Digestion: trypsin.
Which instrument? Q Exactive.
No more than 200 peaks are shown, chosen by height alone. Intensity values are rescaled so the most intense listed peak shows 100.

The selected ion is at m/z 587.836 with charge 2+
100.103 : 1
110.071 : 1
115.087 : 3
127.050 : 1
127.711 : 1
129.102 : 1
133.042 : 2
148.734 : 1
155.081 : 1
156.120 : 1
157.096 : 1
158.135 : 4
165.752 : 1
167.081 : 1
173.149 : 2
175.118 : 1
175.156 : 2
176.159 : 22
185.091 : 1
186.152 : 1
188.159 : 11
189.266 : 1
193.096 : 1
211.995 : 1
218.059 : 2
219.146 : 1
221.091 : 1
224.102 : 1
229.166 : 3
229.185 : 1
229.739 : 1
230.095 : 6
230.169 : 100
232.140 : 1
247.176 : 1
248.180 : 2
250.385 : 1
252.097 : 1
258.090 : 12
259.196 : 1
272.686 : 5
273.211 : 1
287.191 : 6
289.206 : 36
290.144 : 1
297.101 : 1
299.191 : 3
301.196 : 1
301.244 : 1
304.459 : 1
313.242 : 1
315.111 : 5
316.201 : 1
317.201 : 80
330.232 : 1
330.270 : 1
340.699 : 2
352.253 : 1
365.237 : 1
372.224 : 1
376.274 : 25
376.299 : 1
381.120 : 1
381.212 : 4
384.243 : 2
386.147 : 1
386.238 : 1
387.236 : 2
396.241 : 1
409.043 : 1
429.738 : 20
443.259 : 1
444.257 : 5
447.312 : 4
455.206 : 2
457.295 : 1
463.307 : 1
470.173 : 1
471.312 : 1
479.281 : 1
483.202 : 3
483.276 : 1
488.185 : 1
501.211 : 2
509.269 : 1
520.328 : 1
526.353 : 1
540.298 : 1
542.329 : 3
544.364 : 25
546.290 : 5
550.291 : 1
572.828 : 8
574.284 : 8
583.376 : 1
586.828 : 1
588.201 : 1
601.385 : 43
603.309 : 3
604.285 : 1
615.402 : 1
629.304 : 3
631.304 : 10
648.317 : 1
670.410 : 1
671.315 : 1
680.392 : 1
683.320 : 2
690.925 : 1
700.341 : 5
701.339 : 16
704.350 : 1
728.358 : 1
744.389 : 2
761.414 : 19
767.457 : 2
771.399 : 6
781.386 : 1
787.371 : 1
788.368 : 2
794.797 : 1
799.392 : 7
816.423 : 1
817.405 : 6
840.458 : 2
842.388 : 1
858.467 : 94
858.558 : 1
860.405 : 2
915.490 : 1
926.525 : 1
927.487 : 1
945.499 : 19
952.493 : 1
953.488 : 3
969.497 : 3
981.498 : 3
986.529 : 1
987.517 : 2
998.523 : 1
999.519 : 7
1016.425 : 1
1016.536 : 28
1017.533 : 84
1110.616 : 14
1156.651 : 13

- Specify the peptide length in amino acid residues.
  It has 7 residues.

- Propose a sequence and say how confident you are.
  [TMT6plex]-SPC[Carbamidomethyl]GPAK[TMT6plex] - very strong

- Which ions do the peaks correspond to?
  133.042 → immonium C(cam)
155.081 → internal GP
218.059 → internal C[Carbamidomethyl]G
230.095 → internal PC[Carbamidomethyl]-CO
230.169 → intact tag
258.090 → internal PC[Carbamidomethyl]
289.206 → a1
301.196 → y4²⁺
315.111 → internal PC[Carbamidomethyl]G
317.201 → b1
376.274 → y1
381.212 → y5²⁺
386.147 → internal C[Carbamidomethyl]GPA
396.241 → b2-H2O
429.738 → y6²⁺
447.312 → y2
483.202 → internal PC[Carbamidomethyl]GPA
526.353 → y3-H2O
544.364 → y3
546.290 → a3
574.284 → b3
583.376 → y4-H2O
601.385 → y4
603.309 → a4
631.304 → b4
728.358 → b5
744.389 → y5-NH3
761.414 → y5
771.399 → a6
781.386 → b6-H2O
799.392 → b6
858.467 → y6

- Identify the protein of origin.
  ShKT domain-containing protein (NEMVEDRAFT_v1g241092, A7RW24), residues 68 to 74.

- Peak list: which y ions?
  y1, y2, y3, y4, y5 and y6.

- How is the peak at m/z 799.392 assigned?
  The peak at m/z 799.392 is assigned to b6, which represents the first 6 residues (SPCGPA), charge 1+.